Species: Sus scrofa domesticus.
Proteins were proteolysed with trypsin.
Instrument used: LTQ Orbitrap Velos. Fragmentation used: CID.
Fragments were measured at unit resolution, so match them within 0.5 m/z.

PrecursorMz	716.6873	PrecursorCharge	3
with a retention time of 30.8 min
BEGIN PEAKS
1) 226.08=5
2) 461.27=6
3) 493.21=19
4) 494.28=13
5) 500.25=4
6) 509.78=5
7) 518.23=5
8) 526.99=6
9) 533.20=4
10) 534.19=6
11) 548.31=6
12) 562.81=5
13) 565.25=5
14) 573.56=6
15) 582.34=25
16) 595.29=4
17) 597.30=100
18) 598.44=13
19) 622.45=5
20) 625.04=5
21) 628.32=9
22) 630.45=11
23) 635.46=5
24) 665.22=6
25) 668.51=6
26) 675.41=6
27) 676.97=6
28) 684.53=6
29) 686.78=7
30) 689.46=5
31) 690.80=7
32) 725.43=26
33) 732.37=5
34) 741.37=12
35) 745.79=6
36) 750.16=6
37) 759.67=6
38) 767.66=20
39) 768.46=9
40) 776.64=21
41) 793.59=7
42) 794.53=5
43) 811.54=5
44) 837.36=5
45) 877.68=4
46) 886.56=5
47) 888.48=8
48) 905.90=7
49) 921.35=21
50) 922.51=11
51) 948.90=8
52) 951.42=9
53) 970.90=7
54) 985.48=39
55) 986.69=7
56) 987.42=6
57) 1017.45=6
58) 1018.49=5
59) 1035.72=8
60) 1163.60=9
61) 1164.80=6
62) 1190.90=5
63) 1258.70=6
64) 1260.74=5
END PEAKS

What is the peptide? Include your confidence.
KATSEIYQNQPYGAPGGNPR
Confidence: confident, 99%

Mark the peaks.
597.30 → y6
668.51 → y7
725.43 → y8
888.48 → y9
985.48 → y10
493.21 → y10++
630.45 → b6
793.59 → b7
921.35 → b8
1035.72 → b9
1163.60 → b10
582.34 → b10++
1260.74 → b11
776.64 → b14++
1017.45 → b9-H2O
767.66 → b14-H2O++
598.44 → y6 13C
922.51 → b8 13C
1164.80 → b10 13C

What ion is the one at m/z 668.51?
m/z 668.51 = y7; the last 7 residues (APGGNPR), charge 1+.

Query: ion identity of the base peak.
The peak at m/z 597.30 comes from y6, that is, the last 6 residues (PGGNPR), charge 1+.